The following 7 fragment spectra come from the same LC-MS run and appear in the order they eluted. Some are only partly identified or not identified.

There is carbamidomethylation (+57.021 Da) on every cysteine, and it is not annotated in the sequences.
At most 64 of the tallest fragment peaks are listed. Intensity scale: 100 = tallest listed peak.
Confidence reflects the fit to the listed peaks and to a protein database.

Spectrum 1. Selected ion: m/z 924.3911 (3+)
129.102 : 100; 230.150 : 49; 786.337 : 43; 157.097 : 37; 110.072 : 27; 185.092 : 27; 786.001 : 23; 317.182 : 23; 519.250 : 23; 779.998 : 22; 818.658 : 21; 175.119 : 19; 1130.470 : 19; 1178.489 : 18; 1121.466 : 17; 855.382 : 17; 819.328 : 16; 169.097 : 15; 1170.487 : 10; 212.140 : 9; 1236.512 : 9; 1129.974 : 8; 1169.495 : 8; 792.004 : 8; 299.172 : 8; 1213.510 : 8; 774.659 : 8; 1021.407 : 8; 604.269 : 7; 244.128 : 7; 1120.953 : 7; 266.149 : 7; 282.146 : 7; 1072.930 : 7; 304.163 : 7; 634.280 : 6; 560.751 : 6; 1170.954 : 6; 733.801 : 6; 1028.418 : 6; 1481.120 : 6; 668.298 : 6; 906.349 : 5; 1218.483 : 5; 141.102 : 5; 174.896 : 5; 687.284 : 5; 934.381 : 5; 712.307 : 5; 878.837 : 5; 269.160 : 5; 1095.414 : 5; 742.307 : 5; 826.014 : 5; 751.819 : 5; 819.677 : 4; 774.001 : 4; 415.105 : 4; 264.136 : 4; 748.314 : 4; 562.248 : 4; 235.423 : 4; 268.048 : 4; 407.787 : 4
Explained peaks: 110.07 imm H, 175.12 y1, 212.14 b2-H2O, 230.15 b2, 264.14 int(SPP-H2O), 266.15 int(PPA), 282.15 int(SPP), 299.17 b3-H2O, 304.16 y2, 317.18 b3, 519.25 y4, 634.28 y5, 687.28 y13-H3PO4^2, 934.38 y9-H3PO4, 1129.97 y23-H3PO4^2, 1130.47 y23-H3PO4^2 M+1, 1218.48 y24-H2O^2, 1236.51 y12-H3PO4
Match: TKSPPASSAASADQHSQSGS(ph)SSDNTER with an M+1 precursor - less likely / TKSPPASSAASADQHSQSGSS(ph)SDNTER with an M+1 precursor - less likely / TKSPPASSAASADQHSQSGSSS(ph)DNTER with an M+1 precursor - less likely / TKSPPASSAASADQHSQS(ph)GSSSDNTER with an M+1 precursor - less likely
Positional isomers that this scan does not fully resolve.

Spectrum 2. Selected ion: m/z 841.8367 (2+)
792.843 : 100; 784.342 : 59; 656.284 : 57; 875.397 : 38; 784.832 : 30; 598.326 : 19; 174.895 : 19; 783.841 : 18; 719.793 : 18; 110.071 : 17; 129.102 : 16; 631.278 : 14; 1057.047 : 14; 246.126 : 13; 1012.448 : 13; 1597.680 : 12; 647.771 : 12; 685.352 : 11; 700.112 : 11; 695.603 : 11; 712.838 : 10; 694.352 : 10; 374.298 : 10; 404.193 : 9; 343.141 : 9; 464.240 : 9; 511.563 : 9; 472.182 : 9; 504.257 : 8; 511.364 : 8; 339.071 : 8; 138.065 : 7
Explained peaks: 129.10 y1-H2O, 464.24 y4, 656.28 y12-H3PO4^2
Match: KGSDCSS(ph)LSESESTK with an M+1 precursor - less likely / KGSDCSSLS(ph)ESESTK with an M+1 precursor - less likely / KGS(ph)DCSSLSESESTK with an M+1 precursor - less likely / KGSDCS(ph)SLSESESTK with an M+1 precursor - less likely
Positional isomers that this scan does not fully resolve.

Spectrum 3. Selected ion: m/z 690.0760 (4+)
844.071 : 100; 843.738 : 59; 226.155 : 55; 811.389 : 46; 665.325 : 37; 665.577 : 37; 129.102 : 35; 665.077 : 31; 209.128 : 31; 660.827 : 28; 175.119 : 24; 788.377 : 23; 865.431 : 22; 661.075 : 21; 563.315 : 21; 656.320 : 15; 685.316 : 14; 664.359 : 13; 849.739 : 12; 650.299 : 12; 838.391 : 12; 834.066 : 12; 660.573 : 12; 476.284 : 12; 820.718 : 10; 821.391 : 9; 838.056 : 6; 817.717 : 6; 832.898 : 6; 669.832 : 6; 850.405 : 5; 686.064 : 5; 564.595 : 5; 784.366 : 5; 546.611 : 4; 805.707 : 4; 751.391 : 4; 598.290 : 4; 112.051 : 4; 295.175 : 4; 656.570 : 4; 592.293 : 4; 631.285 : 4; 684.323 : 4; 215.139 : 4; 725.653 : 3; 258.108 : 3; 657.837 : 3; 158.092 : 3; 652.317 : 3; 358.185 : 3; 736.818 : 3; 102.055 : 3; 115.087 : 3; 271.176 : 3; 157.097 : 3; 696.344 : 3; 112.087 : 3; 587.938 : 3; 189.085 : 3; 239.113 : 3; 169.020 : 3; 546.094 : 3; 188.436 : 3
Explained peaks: 102.06 imm E, 112.09 imm R-NH3, 157.10 b3^2, 158.09 y1-NH3, 175.12 y1, 209.13 b2-NH3, 226.16 b2, 258.11 int(AEG), 271.18 y2-NH3, 295.18 b3-H2O, 358.19 int(NSR), 476.28 y4, 563.32 y5, 587.94 b18^3, 664.36 y6, 665.08 prec-H3PO4^4, 665.33 prec-H3PO4^4 M+1, 665.58 prec-H3PO4^4 M+2, 685.32 prec-NH3^4, 751.39 y7, 865.43 y9
Match: KPSGGSSRGNSRPGT(ph)PSAEGGSTSSTLR with an M+2 precursor - less likely / KPS(ph)GGSSRGNSRPGTPSAEGGSTSSTLR with an M+2 precursor - less likely / KPSGGSSRGNSRPGTPS(ph)AEGGSTSSTLR with an M+2 precursor - less likely / KPSGGSSRGNS(ph)RPGTPSAEGGSTSSTLR with an M+2 precursor - less likely
Positional isomers that this scan does not fully resolve.

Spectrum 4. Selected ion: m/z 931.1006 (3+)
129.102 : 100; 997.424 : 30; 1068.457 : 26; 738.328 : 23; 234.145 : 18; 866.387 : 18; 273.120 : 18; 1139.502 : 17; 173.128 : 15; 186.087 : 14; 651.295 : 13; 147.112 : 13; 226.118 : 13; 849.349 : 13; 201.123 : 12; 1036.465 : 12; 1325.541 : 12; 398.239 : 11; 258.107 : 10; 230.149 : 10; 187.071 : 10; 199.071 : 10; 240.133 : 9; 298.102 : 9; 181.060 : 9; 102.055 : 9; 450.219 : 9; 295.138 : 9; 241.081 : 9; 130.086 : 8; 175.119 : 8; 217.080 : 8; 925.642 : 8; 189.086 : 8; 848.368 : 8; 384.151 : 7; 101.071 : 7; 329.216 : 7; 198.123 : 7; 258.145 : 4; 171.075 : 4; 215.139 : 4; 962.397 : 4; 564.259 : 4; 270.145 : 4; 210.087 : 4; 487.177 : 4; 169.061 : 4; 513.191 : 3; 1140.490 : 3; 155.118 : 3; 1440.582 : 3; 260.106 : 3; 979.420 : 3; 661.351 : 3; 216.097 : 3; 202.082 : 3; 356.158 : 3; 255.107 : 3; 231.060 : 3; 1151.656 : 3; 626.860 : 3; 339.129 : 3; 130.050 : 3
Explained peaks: 101.07 imm Q, 102.06 imm E, 129.10 y1-H2O, 130.09 y1-NH3, 147.11 y1, 169.06 int(GE-H2O), 171.08 int(ST-H2O), 173.13 a2, 187.07 int(GE), 189.09 int(ST), 198.12 int(PQ-CO), 199.07 int(TN(deam)-H2O), 201.12 b2, 202.08 int(SN), 215.14 int(LT), 216.10 int(QS), 217.08 int(TN(deam)), 226.12 int(PQ), 230.15 int(TK), 234.15 y2, 258.11 int(GEA), 260.11 int(MQ), 329.22 b3, 398.24 b4-H3PO4, 450.22 y4, 564.26 y5, 626.86 b12-H3PO4^2, 651.30 y6, 738.33 y7, 848.37 y8-H2O, 849.35 y8-NH3, 866.39 y8, 979.42 y9-H2O, 997.42 y9, 1068.46 y10, 1139.50 y11, 1151.66 b11-H3PO4, 1325.54 y13, 1440.58 y14
Match: VTKS(ph)PQKSTVLTN(deam)GEAAMQSSNSESK with an M+1 precursor - highly likely

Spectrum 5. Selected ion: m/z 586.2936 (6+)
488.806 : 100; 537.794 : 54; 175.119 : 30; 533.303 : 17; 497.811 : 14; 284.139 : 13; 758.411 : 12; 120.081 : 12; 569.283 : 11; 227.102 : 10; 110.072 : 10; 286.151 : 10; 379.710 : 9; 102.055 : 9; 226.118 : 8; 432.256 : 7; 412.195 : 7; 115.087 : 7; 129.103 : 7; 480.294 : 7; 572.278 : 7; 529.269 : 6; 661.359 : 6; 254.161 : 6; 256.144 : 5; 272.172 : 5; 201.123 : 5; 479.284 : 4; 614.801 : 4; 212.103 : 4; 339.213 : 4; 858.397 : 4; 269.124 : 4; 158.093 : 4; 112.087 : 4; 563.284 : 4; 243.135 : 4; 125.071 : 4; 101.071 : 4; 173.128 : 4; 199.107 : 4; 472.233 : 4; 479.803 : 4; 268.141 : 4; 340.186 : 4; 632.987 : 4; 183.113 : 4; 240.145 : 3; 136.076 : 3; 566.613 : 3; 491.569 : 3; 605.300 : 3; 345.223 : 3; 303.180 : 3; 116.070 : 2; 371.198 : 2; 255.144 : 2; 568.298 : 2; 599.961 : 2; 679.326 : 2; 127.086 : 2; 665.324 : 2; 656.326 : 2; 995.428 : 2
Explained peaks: 101.07 imm Q, 102.06 imm E, 112.09 imm R-NH3, 158.09 y1-NH3, 175.12 y1, 240.15 b4-H3PO4^2, 254.16 b2, 269.12 int(GPN), 340.19 int(PEI), 345.22 y3, 371.20 y7-NH3^2, 379.71 y7^2, 432.26 y4, 479.28 b4-H3PO4, 491.57 b13^3, 529.27 b14^3, 533.30 y5, 568.30 int(PEIEV), 572.28 b15^3, 605.30 b16^3, 614.80 b11-H2O^2, 656.33 y12^2, 661.36 y6, 758.41 y7
Match: RPRS(ph)PGSNSKVPEIEVTVEGPNNNNPQTSAVR with an M+2 precursor - more likely than not / RPRSPGSNS(ph)KVPEIEVTVEGPNNNNPQTSAVR with an M+2 precursor - less likely / RPRSPGSNSKVPEIEVT(ph)VEGPNNNNPQTSAVR with an M+2 precursor - less likely / RPRS(ph)PGSN(deam)SKVPEIEVTVEGPNNNNPQTSAVR with an M+1 precursor - less likely

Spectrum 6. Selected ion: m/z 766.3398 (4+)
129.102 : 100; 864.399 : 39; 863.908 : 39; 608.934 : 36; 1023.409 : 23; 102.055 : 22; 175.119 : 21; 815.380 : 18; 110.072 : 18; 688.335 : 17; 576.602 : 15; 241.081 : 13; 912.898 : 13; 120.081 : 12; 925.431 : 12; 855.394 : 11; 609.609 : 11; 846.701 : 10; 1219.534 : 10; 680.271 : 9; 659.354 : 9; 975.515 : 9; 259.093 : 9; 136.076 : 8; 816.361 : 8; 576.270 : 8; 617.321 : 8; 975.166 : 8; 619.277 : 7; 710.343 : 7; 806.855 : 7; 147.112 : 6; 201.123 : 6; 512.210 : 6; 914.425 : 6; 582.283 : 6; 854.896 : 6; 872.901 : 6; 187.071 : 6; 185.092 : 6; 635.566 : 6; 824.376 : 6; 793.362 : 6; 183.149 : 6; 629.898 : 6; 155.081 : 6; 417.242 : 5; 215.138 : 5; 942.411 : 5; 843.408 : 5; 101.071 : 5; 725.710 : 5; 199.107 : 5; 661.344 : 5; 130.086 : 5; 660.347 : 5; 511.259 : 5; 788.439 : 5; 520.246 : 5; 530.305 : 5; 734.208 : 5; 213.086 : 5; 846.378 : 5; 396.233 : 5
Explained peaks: 102.06 imm E, 175.12 y1, 396.23 b4-H3PO4, 511.26 b5-H3PO4, 512.21 b9^2, 608.93 y18^3, 619.28 b11^2, 680.27 b6, 688.34 y7, 793.36 b7, 815.38 y17-H3PO4^2, 863.91 y18-H3PO4^2, 912.90 y18^2, 914.43 y19-H3PO4^2, 925.43 b9-H3PO4, 1023.41 b9, 1219.53 b11-H2O
Match: ARS(ph)VDALDDLTPPSTAESGSRS(ph)PTSNGGR with an M+1 precursor - less likely / ARS(ph)VDALDDLTPPSTAES(ph)GSRSPTSNGGR with an M+1 precursor - less likely / ARS(ph)VDALDDLTPPS(ph)TAESGSRSPTSNGGR with an M+1 precursor - less likely / ARS(ph)VDALDDLTPPST(ph)AESGSRSPTSNGGR with an M+1 precursor - less likely
Positional isomers that this scan does not fully resolve.

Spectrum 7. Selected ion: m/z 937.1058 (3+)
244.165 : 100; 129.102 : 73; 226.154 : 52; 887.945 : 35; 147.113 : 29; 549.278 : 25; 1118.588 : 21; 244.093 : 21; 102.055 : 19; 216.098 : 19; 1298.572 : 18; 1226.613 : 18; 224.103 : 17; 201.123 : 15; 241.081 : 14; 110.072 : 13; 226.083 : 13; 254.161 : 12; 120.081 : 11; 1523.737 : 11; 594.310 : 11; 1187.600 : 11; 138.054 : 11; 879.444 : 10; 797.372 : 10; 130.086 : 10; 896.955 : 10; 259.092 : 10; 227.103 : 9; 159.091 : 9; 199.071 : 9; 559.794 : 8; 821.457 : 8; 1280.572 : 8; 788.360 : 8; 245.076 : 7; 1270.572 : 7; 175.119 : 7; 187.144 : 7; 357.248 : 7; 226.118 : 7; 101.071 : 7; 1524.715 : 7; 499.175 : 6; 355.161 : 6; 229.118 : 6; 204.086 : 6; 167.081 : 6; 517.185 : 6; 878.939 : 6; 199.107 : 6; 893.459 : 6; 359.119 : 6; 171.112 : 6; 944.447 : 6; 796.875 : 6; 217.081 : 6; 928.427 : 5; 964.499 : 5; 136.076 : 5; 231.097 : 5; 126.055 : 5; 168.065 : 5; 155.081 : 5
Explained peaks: 102.06 imm E, 120.08 imm F, 129.10 y1-H2O, 130.09 y1-NH3, 147.11 y1, 155.08 int(GP), 159.09 imm W, 171.11 int(TP-CO), 199.11 int(TP), 216.10 a2, 217.08 int(ED-CO), 226.08 b2-H2O, 226.12 int(PGA), 226.15 y2-H2O, 244.09 b2, 244.17 y2, 245.08 int(ED), 254.16 int(PR), 357.25 y3, 359.12 b3, 499.18 b5-H2O, 517.19 b5, 559.79 y11^2, 594.31 y12-H3PO4^2, 796.88 b15-H3PO4^2, 797.37 b15-H3PO4^2 M+1, 964.50 y9, 1118.59 y11, 1187.60 y12-H3PO4, 1270.57 a12, 1280.57 b12-H2O, 1298.57 b12, 1523.74 b14
Match: NEDGTWPRGPSTPKS(ph)PGASNFSTLPK with an M+1 precursor - highly likely

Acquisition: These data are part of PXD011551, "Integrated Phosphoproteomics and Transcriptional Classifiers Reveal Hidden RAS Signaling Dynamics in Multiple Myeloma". Sampled organism(s): Homo sapiens. Phosphoproteomics of human multiple myeloma cell lines to study RAS-related signaling. Here two lines, MM.1S and AMO-1, are profiled in three biological replicates each, label-free. The sample: health: multiple myeloma; strain: AMO-1; extract: phosphopeptide enrichment (Fe3+-IMAC). Protease used: trypsin. Fragmentation was carried out by HCD, with Q Exactive Plus as the instrument.